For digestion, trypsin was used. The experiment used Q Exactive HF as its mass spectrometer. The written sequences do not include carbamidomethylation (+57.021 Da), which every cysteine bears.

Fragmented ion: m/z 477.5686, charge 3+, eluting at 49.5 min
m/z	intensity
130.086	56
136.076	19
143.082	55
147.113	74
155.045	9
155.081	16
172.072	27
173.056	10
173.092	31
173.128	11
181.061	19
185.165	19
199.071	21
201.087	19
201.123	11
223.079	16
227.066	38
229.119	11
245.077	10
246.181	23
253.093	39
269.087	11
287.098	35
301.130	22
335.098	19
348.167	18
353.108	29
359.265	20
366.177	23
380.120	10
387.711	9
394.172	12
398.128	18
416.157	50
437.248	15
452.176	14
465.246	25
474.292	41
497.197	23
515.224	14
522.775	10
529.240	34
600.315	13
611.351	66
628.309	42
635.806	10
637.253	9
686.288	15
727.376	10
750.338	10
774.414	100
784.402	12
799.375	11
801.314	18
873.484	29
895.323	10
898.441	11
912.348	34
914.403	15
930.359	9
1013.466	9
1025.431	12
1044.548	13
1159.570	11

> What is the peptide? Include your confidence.
AAEDGNVYHDLVK
Estimated probability: 0.99

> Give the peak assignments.
y6 at 774.414 | y1 at 147.113 | y5 at 611.351 | y1-NH3 at 130.086 | b2 at 143.082 | internal YHD at 416.157 | y4 at 474.292 | internal DGN at 287.098 | internal YHDL at 529.240 | y7 at 873.484 | internal HDLV at 465.246 | y2 at 246.181 | internal HDL at 366.177 | y3 at 359.265 | imm. Y at 136.076 | y7 2+ at 437.248 | internal VYHD at 515.224 | y9 at 1044.548 | y10 at 1159.570 | y9 2+ at 522.775 | y11-H2O 2+ at 635.806 | y6 2+ at 387.711